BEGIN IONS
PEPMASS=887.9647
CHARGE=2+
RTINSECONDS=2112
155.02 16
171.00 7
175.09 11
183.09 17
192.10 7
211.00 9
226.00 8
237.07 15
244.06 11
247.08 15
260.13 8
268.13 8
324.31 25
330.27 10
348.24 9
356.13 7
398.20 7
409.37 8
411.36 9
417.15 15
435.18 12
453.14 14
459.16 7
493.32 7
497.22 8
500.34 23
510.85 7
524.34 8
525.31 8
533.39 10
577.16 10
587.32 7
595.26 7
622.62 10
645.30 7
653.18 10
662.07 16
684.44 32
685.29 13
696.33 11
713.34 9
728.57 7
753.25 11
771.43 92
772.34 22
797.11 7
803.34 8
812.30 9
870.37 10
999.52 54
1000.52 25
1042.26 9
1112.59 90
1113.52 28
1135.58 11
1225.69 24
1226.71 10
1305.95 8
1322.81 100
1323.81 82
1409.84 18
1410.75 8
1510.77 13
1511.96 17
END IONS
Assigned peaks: 175.09 (y1 +R), 500.34 (y4 +PEV), 587.32 (y5 +S), 684.44 (y6 +P), 771.43 (y7 +S), 999.52 (y9 +LD), 1112.59 (y10 +L), 1225.69 (y11 +I), 1322.81 (y12 +P), 662.07 (y12^2), 1409.84 (y13 +S), 1510.77 (y14 +T), 453.14 (b4), 247.08 (b2-18), 348.24 (b3-18), 435.18 (b4-18), 645.30 (b6-18), 237.07 (a2), 685.29 (y6 M+1), 772.34 (y7 M+1), 1000.52 (y9 M+1), 1113.52 (y10 M+1), 1226.71 (y11 M+1), 1323.81 (y12 M+1), 1410.75 (y13 M+1)
Proposed peptide: YTTSPILLDSPSPEVR [99%]
Mods: none
Elemental formula: C79H127N19O27
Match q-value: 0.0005
Neutral mass: 1773.915 Da

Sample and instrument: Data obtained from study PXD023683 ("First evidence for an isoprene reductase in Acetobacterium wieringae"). Sample conditions: organism: enrichment culture (Acetobacterium wieringae and Comamonas sp.); material: cells; medium: H2/bicarbonate minimal medium; treatment: isoprene; time: 10 days. The enzyme used for digestion was trypsin. Recorded with HCD fragmentation (instrument: Orbitrap Fusion Lumos). Low-resolution MS/MS; allow 0.5 m/z on fragment masses.